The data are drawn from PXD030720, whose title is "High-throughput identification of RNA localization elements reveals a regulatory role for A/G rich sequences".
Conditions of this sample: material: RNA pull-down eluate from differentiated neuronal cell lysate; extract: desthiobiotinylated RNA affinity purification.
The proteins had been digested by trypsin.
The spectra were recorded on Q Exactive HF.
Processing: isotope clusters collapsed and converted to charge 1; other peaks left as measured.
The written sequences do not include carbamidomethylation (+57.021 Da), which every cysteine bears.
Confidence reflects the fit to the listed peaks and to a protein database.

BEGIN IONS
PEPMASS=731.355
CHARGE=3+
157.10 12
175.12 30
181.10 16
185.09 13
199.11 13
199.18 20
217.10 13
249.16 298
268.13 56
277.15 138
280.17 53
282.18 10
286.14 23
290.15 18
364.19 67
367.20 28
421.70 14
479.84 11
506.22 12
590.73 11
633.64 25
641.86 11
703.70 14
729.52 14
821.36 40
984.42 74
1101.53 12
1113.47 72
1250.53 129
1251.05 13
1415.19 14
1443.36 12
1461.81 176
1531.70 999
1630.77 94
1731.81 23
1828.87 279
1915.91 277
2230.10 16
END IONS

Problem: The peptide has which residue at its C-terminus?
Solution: R, that is, arginine.

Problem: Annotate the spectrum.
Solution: 175.12 y1 +R, 290.15 y2 +D, 506.22 y4 +SE, 821.36 y7 +SVE, 984.42 y8 +Y, 1113.47 y9 +E, 1250.53 y10 +H, 1531.70 y13 +PLA, 1630.77 y14 +V, 1731.81 y15 +T, 1828.87 y16 +P, 1915.91 y17 +S, 277.15 b2 +LY, 364.19 b3 +S, 249.16 a2, 157.10 internal SP-CO, 181.10 internal PT-H2O, 185.09 internal SP, 199.11 internal PT, 268.13 internal SPT-H2O, 282.18 internal PLA, 286.14 internal SPT

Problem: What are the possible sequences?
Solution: LYSPTVPLAHEYSVESEDR (confidence 0.99)

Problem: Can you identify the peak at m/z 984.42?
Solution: m/z 984.42 is due to y8, that is, the last 8 residues (YSVESEDR), charge 1+.

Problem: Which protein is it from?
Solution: Ribosomal oxygenase 2 (Riox2, Q8CD15), residues 198 to 216.

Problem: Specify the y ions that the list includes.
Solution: y1, y2, y4, y7, y8, y9, y10, y13, y14, y15, y16 and y17.

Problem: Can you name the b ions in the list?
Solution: b2 and b3.